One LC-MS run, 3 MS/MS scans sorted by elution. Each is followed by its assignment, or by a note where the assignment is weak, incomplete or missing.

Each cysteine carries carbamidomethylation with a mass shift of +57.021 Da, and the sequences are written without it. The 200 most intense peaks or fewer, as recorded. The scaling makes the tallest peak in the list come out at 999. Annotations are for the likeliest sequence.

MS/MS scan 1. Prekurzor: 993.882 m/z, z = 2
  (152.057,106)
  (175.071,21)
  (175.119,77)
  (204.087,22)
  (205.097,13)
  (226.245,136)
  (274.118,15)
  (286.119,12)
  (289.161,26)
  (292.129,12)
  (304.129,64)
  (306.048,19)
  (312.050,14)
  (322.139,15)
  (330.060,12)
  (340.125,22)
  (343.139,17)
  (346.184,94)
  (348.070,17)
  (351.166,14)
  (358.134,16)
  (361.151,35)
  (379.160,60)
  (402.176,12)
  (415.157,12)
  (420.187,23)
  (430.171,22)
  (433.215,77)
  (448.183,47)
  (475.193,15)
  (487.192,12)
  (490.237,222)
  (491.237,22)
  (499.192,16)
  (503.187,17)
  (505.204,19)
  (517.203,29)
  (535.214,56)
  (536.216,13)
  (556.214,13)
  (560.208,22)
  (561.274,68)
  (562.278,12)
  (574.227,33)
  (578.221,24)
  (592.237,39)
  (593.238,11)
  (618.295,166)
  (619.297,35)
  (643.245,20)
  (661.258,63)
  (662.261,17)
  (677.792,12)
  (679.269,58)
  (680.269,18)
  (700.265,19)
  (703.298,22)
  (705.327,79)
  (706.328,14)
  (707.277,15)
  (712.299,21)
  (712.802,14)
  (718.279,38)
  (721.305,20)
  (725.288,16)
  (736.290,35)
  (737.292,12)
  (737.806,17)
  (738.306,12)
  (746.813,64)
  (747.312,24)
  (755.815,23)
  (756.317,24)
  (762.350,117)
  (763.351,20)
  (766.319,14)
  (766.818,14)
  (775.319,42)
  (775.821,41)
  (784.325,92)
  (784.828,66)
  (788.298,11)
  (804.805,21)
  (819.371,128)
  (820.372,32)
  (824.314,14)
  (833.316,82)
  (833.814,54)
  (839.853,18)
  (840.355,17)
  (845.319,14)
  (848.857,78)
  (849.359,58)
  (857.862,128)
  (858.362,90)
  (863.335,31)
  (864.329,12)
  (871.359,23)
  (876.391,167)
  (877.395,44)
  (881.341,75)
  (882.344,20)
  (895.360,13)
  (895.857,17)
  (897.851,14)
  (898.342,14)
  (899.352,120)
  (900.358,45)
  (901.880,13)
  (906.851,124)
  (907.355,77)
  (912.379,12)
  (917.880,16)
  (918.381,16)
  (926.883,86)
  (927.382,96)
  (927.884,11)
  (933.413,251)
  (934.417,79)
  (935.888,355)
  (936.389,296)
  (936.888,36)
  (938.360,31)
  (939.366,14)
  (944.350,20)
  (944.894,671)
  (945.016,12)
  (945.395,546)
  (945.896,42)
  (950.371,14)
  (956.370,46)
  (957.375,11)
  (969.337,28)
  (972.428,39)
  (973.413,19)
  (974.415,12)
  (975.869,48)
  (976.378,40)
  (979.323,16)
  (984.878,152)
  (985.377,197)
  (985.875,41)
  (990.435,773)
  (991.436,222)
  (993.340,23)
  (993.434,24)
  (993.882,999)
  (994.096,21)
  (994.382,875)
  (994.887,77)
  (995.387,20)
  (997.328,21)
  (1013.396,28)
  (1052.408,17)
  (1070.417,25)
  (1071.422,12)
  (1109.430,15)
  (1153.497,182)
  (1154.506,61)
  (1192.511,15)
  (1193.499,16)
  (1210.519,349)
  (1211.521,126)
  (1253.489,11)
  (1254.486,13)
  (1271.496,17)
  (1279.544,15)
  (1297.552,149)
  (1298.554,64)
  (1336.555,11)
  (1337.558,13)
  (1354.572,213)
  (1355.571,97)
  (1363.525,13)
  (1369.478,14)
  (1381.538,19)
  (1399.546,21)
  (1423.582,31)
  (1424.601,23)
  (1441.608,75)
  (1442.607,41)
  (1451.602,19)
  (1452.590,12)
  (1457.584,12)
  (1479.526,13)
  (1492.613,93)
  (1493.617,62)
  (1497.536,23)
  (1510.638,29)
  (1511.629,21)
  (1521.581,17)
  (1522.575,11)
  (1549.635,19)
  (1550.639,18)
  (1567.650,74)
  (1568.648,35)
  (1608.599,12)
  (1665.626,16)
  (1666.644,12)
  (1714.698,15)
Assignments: 175.071 (b2) | 175.119 (y1) | 205.097 (internal FG) | 274.118 (internal SFG-H2O) | 289.161 (y2) | 292.129 (internal SFG) | 304.129 (b3-H2O) | 322.139 (b3) | 346.184 (y3) | 351.166 (a4) | 361.151 (b4-H2O) | 379.160 (b4) | 433.215 (y4) | 448.183 (b5-H3PO4) | 490.237 (y5) | 491.237 (y5 isotope) | 535.214 (b6-H3PO4) | 536.216 (b6-H3PO4 isotope) | 561.274 (y6) | 562.278 (y6 isotope) | 592.237 (b7-H3PO4) | 593.238 (b7-H3PO4 isotope) | 618.295 (y7) | 619.297 (y7 isotope) | 677.792 (y17(2+)) | 679.269 (b8-H3PO4) | 680.269 (b8-H3PO4 isotope) | 705.327 (y8) | 706.328 (y8 isotope) | 712.299 (y18-H2O(2+)) | 712.802 (y18-H2O(2+) isotope) | 721.305 (y18(2+)) | 736.290 (b9-H3PO4) | 737.292 (b9-H3PO4 isotope) | 755.815 (y19-H3PO4(2+)) | 756.317 (y19-H3PO4(2+) isotope) | 762.350 (y9) | 763.351 (y9 isotope) | 784.325 (y20-H3PO4(2+)) | 784.828 (y20-H3PO4(2+) isotope) | 804.805 (y19(2+)) | 819.371 (y10) | 820.372 (y10 isotope) | 824.314 (y20-H2O(2+)) | 833.316 (y20(2+)) | 833.814 (y20(2+) isotope) | 857.862 (y21-H3PO4(2+)) | 858.362 (y21-H3PO4(2+) isotope) | 876.391 (y11) | 877.395 (y11 isotope) | 897.851 (y21-H2O(2+)) | 899.352 (b10-H3PO4) | 900.358 (b10-H3PO4 isotope) | 906.851 (y21(2+)) | 907.355 (y21(2+) isotope) | 933.413 (y12) | 934.417 (y12 isotope) | 944.894 (parent-H3PO4(2+)) | 945.395 (parent-H3PO4(2+) isotope) | 945.896 (parent-H3PO4(2+) 2nd isotope) | 950.371 (y22(2+)) | 956.370 (b11-H3PO4) | 957.375 (b11-H3PO4 isotope) | 969.337 (a10) | 972.428 (y13-H2O) | 973.413 (y13-NH3) | 974.415 (y13-NH3 isotope) | 979.323 (b10-H2O) | 984.878 (parent-H2O(2+)) | 985.377 (parent-H2O(2+) isotope) | 985.875 (parent-H2O(2+) 2nd isotope) | 990.435 (y13) | 991.436 (y13 isotope) | 993.882 (parent(2+)) | 994.382 (parent(2+) isotope) | 994.887 (parent(2+) 2nd isotope) | 995.387 (parent(2+) 3rd isotope) | 997.328 (b10) | 1013.396 (b12-H3PO4) | 1070.417 (b13-H3PO4) | 1071.422 (b13-H3PO4 isotope) | 1153.497 (y14) | 1154.506 (y14 isotope) | 1192.511 (y15-H2O) | 1193.499 (y15-NH3) | 1210.519 (y15) | 1211.521 (y15 isotope) | 1271.496 (b16-H3PO4) | 1279.544 (y16-H2O) | 1297.552 (y16) | 1298.554 (y16 isotope) | 1336.555 (y17-H2O) | 1337.558 (y17-NH3) | 1354.572 (y17) | 1355.571 (y17 isotope) | 1369.478 (b16) | 1399.546 (b18-H3PO4) | 1423.582 (y18-H2O) | 1441.608 (y18) | 1442.607 (y18 isotope) | 1479.526 (b18-H2O) | 1497.536 (b18) | 1510.638 (y19-H3PO4) | 1511.629 (y19-H3PO4 isotope) | 1567.650 (y20-H3PO4) | 1568.648 (y20-H3PO4 isotope) | 1608.599 (y19) | 1665.626 (y20) | 1666.644 (y20 isotope)
Match: SSFGS(+79.97)SGSGYGGGGGSGAGSGNR
Probability correct: 0.75
Alternative assignments: SSFGSS(+79.97)GSGYGGGGGSGAGSGNR, 0.25
The doubt is over which residue is modified.

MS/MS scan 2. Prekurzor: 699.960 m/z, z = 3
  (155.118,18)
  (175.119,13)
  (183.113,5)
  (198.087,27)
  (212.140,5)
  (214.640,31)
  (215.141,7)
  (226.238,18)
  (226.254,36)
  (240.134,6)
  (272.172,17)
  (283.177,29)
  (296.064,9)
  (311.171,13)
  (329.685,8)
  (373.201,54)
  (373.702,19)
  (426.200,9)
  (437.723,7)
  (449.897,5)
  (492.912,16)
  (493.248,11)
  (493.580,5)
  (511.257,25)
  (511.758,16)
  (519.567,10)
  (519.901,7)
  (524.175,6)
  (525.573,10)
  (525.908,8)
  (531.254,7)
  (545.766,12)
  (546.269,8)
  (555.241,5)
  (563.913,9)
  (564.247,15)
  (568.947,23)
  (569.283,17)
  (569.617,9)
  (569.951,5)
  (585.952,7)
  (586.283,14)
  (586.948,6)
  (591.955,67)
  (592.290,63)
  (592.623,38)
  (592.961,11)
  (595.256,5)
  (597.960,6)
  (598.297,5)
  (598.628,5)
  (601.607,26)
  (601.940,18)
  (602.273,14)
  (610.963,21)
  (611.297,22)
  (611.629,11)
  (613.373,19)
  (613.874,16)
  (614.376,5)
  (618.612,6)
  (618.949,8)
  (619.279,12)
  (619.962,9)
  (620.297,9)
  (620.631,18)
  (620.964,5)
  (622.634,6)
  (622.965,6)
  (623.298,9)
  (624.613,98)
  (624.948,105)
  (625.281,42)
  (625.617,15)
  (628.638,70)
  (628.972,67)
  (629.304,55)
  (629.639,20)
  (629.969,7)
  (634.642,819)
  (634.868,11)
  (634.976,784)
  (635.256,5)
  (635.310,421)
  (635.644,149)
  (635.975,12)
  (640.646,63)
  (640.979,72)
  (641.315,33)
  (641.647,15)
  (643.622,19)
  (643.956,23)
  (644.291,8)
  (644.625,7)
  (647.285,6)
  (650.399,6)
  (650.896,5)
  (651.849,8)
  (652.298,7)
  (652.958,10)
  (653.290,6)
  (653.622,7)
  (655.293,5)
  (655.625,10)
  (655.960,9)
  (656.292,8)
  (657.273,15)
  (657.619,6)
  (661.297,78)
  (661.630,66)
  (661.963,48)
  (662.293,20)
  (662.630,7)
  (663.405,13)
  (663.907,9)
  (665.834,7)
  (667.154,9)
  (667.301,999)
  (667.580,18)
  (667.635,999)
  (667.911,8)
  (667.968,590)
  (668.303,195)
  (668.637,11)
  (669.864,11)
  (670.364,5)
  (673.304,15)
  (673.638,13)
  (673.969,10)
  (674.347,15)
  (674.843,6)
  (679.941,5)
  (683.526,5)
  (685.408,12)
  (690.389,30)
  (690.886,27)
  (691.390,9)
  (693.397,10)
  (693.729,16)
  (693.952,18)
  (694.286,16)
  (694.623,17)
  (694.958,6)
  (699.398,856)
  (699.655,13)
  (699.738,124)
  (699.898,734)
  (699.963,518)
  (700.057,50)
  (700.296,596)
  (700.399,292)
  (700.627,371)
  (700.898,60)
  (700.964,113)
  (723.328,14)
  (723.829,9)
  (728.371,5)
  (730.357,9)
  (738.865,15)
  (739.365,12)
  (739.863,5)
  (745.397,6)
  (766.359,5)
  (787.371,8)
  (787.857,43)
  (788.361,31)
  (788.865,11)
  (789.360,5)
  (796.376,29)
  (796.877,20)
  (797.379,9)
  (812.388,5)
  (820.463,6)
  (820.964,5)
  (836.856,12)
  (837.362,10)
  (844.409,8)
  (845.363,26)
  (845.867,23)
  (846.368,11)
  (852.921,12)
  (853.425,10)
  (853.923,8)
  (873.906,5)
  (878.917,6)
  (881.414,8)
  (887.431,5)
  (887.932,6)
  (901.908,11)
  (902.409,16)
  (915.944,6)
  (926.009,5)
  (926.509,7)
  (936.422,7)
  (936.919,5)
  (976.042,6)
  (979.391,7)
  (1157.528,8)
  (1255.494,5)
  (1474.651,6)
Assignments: 175.119 (y1) | 198.087 (b3-H3PO4) | 214.640 (y3(2+)) | 215.141 (y3(2+) isotope) | 272.172 (y2) | 296.064 (b3) | 311.171 (b4-H3PO4) | 329.685 (y5(2+)) | 373.201 (y6(2+)) | 373.702 (y6(2+) isotope) | 426.200 (b5-H3PO4) | 437.723 (y7(2+)) | 511.257 (y8(2+)) | 511.758 (y8(2+) isotope) | 524.175 (b5) | 545.766 (y9-H3PO4(2+)) | 546.269 (y9-H3PO4(2+) isotope) | 555.241 (b6-H3PO4) | 601.607 (y14(3+)) | 601.940 (y14(3+) isotope) | 602.273 (y14(3+) 2nd isotope) | 657.273 (y15(3+)) | 667.301 (parent-H3PO4(3+)) | 667.635 (parent-H3PO4(3+) isotope) | 667.968 (parent-H3PO4(3+) 2nd isotope) | 668.303 (parent-H3PO4(3+) 3rd isotope) | 674.347 (y11-H3PO4(2+)) | 674.843 (y11-H3PO4(2+) isotope) | 693.952 (parent-H2O(3+)) | 694.286 (parent-H2O(3+) isotope) | 694.623 (parent-H2O(3+) 2nd isotope) | 694.958 (parent-H2O(3+) 3rd isotope) | 699.963 (parent(3+)) | 700.296 (parent(3+) isotope) | 700.627 (parent(3+) 2nd isotope) | 700.964 (parent(3+) 3rd isotope) | 723.328 (y11(2+)) | 723.829 (y11(2+) isotope) | 728.371 (y6-NH3) | 738.865 (y12-H3PO4(2+)) | 739.365 (y12-H3PO4(2+) isotope) | 739.863 (y12-H3PO4(2+) 2nd isotope) | 745.397 (y6) | 787.857 (y12(2+)) | 788.361 (y12(2+) isotope) | 788.865 (y12(2+) 2nd isotope) | 796.376 (y13-H3PO4(2+)) | 796.877 (y13-H3PO4(2+) isotope) | 797.379 (y13-H3PO4(2+) 2nd isotope) | 812.388 (b8-H3PO4) | 836.856 (y13-NH3(2+)) | 837.362 (y13-NH3(2+) isotope) | 845.363 (y13(2+)) | 845.867 (y13(2+) isotope) | 846.368 (y13(2+) 2nd isotope) | 852.921 (y14-H3PO4(2+)) | 853.425 (y14-H3PO4(2+) isotope) | 853.923 (y14-H3PO4(2+) 2nd isotope) | 901.908 (y14(2+)) | 902.409 (y14(2+) isotope) | 936.422 (y15-H3PO4(2+)) | 936.919 (y15-H3PO4(2+) isotope) | 979.391 (b9-H3PO4) | 1255.494 (b11-H3PO4)
Match: AGS(+79.97)IDETRS(+79.97)FESTERPR
Probability correct: 0.90
Alternative assignments: AGS(+79.97)IDET(+79.97)RSFESTERPR, 0.05
The doubt is over which residue is modified.
Molecular formula: C79H130N26O37P2; Matched intensity: 45%

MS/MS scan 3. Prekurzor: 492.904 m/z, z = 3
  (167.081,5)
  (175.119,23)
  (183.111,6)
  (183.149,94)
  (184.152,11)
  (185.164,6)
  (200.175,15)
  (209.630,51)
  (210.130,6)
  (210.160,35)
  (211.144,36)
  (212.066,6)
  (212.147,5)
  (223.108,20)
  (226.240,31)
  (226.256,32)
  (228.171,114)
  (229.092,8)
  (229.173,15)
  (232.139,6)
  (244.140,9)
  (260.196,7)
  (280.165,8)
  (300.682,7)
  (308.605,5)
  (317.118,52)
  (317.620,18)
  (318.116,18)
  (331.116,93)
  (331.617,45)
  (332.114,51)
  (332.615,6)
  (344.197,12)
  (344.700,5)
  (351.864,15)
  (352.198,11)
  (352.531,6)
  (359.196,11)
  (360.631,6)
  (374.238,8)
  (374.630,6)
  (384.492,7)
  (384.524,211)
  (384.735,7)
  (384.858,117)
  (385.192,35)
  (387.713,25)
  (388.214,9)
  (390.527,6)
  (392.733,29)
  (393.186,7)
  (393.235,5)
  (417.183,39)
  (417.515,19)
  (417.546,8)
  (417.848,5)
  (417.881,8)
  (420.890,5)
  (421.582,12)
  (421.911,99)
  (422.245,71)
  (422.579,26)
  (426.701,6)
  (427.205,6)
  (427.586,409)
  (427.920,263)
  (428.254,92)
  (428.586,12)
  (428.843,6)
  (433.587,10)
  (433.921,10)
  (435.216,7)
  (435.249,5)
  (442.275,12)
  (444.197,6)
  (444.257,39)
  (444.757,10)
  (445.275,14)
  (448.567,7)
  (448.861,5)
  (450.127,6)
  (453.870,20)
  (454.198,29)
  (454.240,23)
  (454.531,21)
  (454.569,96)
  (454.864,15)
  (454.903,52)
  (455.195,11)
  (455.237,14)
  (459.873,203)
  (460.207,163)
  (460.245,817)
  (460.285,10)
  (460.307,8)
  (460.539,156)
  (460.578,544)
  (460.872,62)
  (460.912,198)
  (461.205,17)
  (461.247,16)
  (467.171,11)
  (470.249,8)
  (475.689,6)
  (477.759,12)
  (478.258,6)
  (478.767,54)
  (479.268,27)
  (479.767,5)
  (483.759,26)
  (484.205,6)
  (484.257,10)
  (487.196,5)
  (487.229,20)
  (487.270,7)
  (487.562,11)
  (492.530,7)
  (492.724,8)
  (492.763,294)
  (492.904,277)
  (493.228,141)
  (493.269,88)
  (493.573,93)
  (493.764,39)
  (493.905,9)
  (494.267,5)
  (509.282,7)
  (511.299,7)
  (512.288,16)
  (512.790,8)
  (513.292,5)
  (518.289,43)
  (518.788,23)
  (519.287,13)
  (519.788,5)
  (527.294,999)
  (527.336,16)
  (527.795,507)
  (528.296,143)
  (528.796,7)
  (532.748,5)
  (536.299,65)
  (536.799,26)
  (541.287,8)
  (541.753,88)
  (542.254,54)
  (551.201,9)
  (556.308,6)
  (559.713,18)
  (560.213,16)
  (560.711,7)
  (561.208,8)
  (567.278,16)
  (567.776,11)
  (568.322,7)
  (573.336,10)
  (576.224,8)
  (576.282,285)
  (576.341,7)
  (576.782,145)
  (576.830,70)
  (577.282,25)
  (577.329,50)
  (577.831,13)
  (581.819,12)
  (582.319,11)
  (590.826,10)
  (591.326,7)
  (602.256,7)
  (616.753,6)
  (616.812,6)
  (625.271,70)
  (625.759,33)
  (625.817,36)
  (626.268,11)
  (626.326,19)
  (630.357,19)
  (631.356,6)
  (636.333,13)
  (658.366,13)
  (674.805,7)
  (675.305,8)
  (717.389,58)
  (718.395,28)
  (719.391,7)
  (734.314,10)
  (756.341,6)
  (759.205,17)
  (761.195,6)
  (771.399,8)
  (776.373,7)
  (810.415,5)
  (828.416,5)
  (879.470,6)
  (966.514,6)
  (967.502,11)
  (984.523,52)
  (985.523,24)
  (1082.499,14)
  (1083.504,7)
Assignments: 175.119 (y1) | 200.175 (a2) | 209.630 (y3(2+)) | 210.130 (y3(2+) isotope) | 210.160 (b2-H2O) | 211.144 (b2-NH3) | 212.147 (b2-NH3 isotope) | 228.171 (b2) | 229.173 (b2 isotope) | 244.140 (y4-H3PO4(2+)) | 300.682 (y5-H3PO4(2+)) | 344.197 (y6-H3PO4(2+)) | 344.700 (y6-H3PO4(2+) isotope) | 387.713 (y7-H3PO4(2+)) | 388.214 (y7-H3PO4(2+) isotope) | 393.186 (y6(2+)) | 417.183 (y10(3+)) | 417.515 (y10(3+) isotope) | 417.848 (y10(3+) 2nd isotope) | 444.257 (y8-H3PO4(2+)) | 444.757 (y8-H3PO4(2+) isotope) | 460.245 (parent-H3PO4(3+)) | 487.229 (parent-NH3(3+)) | 487.270 (y4-H3PO4) | 487.562 (parent-NH3(3+) isotope) | 492.904 (parent(3+)) | 576.282 (y10-H3PO4(2+)) | 576.782 (y10-H3PO4(2+) isotope) | 577.282 (y10-H3PO4(2+) 2nd isotope) | 616.753 (y10-NH3(2+)) | 625.271 (y10(2+)) | 625.817 (y11-H3PO4(2+)) | 674.805 (y11(2+)) | 675.305 (b6-NH3)
Match: KVPS(+79.97)LSSLS(+79.97)SRR
Probability correct: 0.45
Alternative assignments: KVPS(+79.97)LSS(+79.97)LSSRR, 0.35; KVPS(+79.97)LSSLSS(+79.97)RR, 0.15
The doubt is over which residue is modified.

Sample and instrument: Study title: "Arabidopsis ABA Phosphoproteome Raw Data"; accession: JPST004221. This sample is of Arabidopsis thaliana origin. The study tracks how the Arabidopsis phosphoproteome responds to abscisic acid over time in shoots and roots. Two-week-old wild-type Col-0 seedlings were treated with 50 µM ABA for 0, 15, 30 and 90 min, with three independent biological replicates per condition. The sample: strain: Col-0; genotype: wild type; material: shoot; treatment: abscisic acid (ABA); dose: 50 µM; time: 90 min; extract: phosphopeptide enrichment (HAMMOC). The protease here was trypsin. The instrument was Q Exactive, and the fragmentation method was HCD.